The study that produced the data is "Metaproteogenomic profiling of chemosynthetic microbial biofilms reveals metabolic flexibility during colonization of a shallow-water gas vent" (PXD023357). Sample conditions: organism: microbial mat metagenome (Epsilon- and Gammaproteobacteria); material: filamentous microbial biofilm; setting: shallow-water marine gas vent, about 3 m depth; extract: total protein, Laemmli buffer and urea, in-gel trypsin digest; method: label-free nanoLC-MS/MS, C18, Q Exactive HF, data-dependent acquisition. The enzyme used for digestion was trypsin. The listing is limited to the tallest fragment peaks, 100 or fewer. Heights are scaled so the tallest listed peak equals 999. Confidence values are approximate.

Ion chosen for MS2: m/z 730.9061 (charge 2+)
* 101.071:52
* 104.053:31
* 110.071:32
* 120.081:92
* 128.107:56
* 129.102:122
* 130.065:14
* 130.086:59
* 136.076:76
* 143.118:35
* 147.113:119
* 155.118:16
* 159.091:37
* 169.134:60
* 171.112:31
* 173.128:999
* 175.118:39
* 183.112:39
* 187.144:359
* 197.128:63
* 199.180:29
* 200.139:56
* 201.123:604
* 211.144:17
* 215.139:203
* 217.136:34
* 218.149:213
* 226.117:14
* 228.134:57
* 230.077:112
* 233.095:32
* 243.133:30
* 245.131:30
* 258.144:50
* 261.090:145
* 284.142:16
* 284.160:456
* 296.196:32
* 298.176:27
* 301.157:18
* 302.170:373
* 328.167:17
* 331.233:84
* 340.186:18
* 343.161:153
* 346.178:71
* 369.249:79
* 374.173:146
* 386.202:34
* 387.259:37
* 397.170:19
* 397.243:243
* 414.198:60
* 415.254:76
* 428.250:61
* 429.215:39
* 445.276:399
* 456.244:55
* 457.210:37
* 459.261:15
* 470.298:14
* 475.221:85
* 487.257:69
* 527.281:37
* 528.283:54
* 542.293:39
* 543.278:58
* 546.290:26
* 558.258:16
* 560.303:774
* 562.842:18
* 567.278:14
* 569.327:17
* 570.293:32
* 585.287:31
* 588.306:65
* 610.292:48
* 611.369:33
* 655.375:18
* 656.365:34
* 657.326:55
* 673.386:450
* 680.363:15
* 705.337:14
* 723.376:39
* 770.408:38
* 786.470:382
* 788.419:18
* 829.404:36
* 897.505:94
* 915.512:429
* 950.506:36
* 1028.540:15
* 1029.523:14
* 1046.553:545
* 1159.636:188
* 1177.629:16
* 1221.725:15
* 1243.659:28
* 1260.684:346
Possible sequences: {"TVTLMELIN[Deamidated]NIAK": 0.98}
Calculated mass: 1459.7956 Da | Matched intensity: 86%
Peaks accounted for:
- 173.128: a2
- 560.303: y5
- 201.123: b2
- 1046.553: y9
- 284.160: b3-H2O
- 673.386: y6
- 915.512: y8
- 445.276: y4
- 786.470: y7
- 302.170: b3
- 187.144: internal TL-CO
- 1260.684: y11
- 397.243: b4-H2O
- 218.149: y2
- 215.139: internal TL
- 1159.636: y10
- 343.161: internal IN[Deamidated]N
- 374.173: internal LME
- 261.090: internal ME
- 129.102: y1-H2O
- 147.113: y1
- 230.077: internal N[Deamidated]N
- 897.505: y8-H2O
- 475.221: internal TLME
- 331.233: y3
- 415.254: b4
- 346.178: internal TLM
- 487.257: internal LMEL
- 197.128: internal TL-H2O
- 428.250: y4-NH3
- 414.198: internal N[Deamidated]NIA
- 130.086: y1-NH3
- 543.278: y5-NH3
- 228.134: internal NI
- 200.139: y2-H2O
- 456.244: internal LIN[Deamidated]N
- 657.326: b6-H2O
- 528.283: b5-H2O
- 183.112: b2-H2O
- 770.408: b7-H2O
- 387.259: a4
- 217.136: internal LM-CO
- 656.365: y6-NH3
- 233.095: internal ME-CO
- 104.053: Imm-M
- 243.133: internal EL
- 245.131: internal LM
- 1243.659: b11
- 546.290: b5
- 788.419: b7
- 328.167: internal TLM-H2O
- 1028.540: y9-H2O
- 1029.523: y9-NH3